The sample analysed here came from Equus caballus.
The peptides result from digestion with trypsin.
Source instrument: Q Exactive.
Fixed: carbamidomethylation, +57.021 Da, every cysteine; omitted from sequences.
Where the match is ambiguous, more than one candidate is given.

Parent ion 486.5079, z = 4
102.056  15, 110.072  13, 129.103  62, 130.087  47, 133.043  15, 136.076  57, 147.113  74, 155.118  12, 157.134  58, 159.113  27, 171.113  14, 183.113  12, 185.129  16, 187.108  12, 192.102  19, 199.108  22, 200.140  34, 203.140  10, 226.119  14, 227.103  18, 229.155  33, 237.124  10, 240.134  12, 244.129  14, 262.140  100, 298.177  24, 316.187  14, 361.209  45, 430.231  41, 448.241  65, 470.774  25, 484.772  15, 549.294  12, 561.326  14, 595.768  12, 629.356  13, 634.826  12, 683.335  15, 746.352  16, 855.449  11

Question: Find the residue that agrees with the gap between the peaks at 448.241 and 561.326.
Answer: With a residue mass of 113.084, leucine or isoleucine (L/I) matches the gap of 113.085.

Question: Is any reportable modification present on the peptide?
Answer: None.

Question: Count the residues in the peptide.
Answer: Residues: 17.

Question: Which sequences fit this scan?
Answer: ALCRKPEIENGNLSVDK (0.99)

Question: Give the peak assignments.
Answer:
mz,ion
102.056,immonium E
129.103,y1-H2O
130.087,y1-NH3
133.043,immonium C(cam)
147.113,y1
157.134,a2
159.113,SV-CO internal
185.129,b2
187.108,SV internal
199.108,PE-CO internal
227.103,PE internal
244.129,y2-H2O
262.140,y2
361.209,y3
430.231,y4-H2O
448.241,y4
484.772,b8 2+
549.294,b9 2+
561.326,y5
629.356,b5
634.826,b11 2+
683.335,b12-NH3 2+
855.449,b7

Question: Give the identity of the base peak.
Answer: m/z 262.140 is y2: the last 2 residues (DK), charge 1+.

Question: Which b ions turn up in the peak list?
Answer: b2, b5, b7, b8, b9 and b11.

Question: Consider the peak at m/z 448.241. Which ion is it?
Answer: What appears at m/z 448.241 is y4, namely the last 4 residues (SVDK), charge 1+.

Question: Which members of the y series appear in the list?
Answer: y1, y2, y3, y4 and y5.